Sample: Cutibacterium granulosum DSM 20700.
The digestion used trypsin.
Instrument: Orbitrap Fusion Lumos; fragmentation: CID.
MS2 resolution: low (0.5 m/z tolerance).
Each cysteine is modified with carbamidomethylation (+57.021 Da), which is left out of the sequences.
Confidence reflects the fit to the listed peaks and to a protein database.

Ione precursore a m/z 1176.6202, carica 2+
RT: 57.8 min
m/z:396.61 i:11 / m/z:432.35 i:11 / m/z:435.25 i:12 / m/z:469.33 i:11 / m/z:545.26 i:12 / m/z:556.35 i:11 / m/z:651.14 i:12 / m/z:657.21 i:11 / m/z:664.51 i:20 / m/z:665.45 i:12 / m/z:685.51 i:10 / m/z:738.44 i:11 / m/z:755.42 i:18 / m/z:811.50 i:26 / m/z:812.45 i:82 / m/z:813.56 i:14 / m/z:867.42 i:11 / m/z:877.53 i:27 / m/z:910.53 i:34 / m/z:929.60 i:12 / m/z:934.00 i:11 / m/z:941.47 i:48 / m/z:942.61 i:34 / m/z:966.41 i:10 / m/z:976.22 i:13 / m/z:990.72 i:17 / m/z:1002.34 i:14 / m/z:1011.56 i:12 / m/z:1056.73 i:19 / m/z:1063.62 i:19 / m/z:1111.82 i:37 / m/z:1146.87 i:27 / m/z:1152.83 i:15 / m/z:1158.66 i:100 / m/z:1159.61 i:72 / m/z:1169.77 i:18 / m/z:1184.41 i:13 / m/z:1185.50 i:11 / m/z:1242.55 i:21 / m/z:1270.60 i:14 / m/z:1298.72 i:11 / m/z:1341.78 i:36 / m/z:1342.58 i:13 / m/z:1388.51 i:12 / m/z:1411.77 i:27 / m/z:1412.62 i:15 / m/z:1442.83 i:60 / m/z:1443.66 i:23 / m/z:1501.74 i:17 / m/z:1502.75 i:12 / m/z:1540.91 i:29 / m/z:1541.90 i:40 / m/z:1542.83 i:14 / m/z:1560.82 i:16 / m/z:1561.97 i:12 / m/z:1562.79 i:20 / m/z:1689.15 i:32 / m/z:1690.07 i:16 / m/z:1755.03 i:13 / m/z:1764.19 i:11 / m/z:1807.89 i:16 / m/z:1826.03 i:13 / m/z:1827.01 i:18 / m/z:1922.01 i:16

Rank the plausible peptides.
1. LIGATAHFVTGDLDEGPIIEQR, probability 99%

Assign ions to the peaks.
y3 at 432.35, y4 at 545.26, b7 at 664.51, b7 iso1 at 665.45, y6-NH3 at 738.44, y6 at 755.42, b8 at 811.50, y7 at 812.45, y7 iso1 at 813.56, b9 at 910.53, y8 at 941.47, y8 iso1 at 942.61, b10 at 1011.56, y9 at 1056.73, y20 2+ at 1063.62, y10 at 1169.77, y12 at 1341.78, b14 at 1411.77, b14 iso1 at 1412.62, y13 at 1442.83, y13 iso1 at 1443.66, b15 at 1540.91, y14 at 1541.90, y14 iso1 at 1542.83, y15 at 1689.15, y15 iso1 at 1690.07, b18 at 1807.89, y16 at 1826.03

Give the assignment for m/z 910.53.
Peak m/z 910.53 -> b9: the first 9 residues (LIGATAHFV), charge 1+.

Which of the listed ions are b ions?
b7, b8, b9, b10, b14, b15 and b18.